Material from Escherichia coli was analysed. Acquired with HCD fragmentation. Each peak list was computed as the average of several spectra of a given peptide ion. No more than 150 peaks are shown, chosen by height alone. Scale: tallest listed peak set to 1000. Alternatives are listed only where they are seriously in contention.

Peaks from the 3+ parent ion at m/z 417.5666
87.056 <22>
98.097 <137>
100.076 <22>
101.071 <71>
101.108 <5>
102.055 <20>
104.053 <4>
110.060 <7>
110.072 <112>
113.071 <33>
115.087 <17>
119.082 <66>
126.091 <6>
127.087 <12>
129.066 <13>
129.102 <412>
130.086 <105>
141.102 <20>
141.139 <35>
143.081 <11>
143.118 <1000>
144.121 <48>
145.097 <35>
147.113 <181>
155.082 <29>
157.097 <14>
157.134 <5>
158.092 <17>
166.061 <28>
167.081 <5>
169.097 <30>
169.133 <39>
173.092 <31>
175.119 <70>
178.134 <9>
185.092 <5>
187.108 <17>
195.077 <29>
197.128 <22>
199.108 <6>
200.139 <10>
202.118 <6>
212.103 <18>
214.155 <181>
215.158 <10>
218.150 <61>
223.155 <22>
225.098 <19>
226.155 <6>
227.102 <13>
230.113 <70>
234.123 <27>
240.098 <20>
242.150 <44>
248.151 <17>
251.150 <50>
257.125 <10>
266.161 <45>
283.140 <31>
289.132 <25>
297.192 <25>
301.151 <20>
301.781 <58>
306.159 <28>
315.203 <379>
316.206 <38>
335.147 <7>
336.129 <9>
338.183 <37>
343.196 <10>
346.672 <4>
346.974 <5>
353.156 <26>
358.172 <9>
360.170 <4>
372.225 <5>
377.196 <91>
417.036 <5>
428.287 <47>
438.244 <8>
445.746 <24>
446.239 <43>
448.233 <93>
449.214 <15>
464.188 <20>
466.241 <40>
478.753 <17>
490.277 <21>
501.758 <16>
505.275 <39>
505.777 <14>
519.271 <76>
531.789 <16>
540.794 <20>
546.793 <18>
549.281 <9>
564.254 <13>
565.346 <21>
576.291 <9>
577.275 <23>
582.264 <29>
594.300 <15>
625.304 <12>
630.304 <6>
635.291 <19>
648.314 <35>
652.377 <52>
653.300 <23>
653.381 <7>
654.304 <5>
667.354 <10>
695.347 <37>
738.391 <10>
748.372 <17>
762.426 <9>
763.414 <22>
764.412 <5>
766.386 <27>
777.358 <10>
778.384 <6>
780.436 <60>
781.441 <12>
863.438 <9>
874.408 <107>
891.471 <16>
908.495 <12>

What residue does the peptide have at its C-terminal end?
That is lysine (K).

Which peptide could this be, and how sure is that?
(+57.02)-LATQQSHIPAK - 99%

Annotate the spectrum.
101.071 imm. Q, 101.108 imm. K, 110.072 imm. H, 129.102 y1-H2O, 130.086 y1-NH3, 141.102 PA-CO internal, 143.118 a1, 144.121 a1 M+1, 145.097 AT-CO internal, 147.113 y1, 155.082 AT-H2O internal, 169.097 PA internal, 173.092 AT internal, 200.139 y2-H2O, 202.118 TQ-CO internal, 212.103 TQ-H2O internal, 214.155 a2, 215.158 a2 M+1, 218.150 y2, 223.155 HI-CO internal, 225.098 SH internal, 230.113 TQ internal, 242.150 b2, 251.150 HI internal, 257.125 QQ internal, 283.140 ATQ-H2O internal, 297.192 y3-H2O, 301.151 ATQ internal, 315.203 y3, 316.206 y3 M+1, 335.147 QSH-H2O internal, 338.183 SHI internal, 343.196 b3, 353.156 QSH internal, 358.172 TQQ internal, 428.287 y4, 445.746 y8-H2O++, 446.239 y8-NH3++, 466.241 QSHI internal, 505.275 y9++, 505.777 y9++ M+1, 531.789 y10-H2O++, 540.794 y10++, 565.346 y5, 652.377 y6, 653.381 y6 M+1, 762.426 y7-H2O, 763.414 y7-NH3, 764.412 y7-NH3 M+1, 780.436 y7, 781.441 y7 M+1, 891.471 y8-NH3, 908.495 y8

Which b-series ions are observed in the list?
b2 and b3.

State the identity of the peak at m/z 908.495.
The ion observed at m/z 908.495 is y8. It represents the last 8 residues (QQSHIPAK), charge 1+.

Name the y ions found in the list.
y1, y2, y3, y4, y5, y6, y7, y8, y9 and y10.

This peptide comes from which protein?
Integration host factor subunit beta (ihfB, P0A6Y1), residues 10 to 20.